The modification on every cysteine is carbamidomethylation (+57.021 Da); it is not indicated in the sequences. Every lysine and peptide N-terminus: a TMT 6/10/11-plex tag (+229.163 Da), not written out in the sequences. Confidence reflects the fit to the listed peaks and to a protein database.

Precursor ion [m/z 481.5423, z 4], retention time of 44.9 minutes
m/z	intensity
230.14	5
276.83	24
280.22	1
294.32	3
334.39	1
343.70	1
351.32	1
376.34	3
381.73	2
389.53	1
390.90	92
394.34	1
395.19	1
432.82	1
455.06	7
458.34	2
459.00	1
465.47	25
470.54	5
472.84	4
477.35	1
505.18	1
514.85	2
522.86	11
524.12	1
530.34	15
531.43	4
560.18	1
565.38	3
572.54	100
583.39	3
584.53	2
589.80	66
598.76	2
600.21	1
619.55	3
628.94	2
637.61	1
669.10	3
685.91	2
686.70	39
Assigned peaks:
376.34,y1
530.34,y3
390.90,y5++
619.55,y9++
669.10,y10++
294.32,b1++
686.70,b2
458.34,b4++
572.54,b6++
531.43,y3 iso1
Ranking:
* KVTQLDLDGPK with a sodium ion in place of a proton (+21.982 Da); the site is not settled 90%
Neutral mass: 1922.140 Da

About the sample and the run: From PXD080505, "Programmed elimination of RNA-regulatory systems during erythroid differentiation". The study's record names Homo sapiens and Mus musculus. Sample conditions: material: sorted blood reticulocytes; method: TMT multiplexed, SPS-MS3 with FAIMS; fraction: BPRP fraction 12. The digest was prepared with trypsin. Ions fragmented via CID. Fragment m/z values are accurate only to about 0.5.